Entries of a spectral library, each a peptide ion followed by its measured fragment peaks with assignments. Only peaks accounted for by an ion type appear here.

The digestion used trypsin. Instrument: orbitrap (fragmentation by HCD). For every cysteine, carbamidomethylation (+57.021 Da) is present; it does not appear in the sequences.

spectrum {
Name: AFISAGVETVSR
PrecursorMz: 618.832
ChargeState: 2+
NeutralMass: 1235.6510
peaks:
120.081 0.19 imm. F
175.119 0.19 y1
191.118 0.33 a2
201.124 0.22 internal IS
219.113 0.48 b2
332.196 0.10 b3
462.267 0.11 y4
591.307 0.20 y5
747.397 0.49 y7
818.436 0.36 y8
905.466 1.00 y9
1018.557 0.28 y10
}
Certainty: confident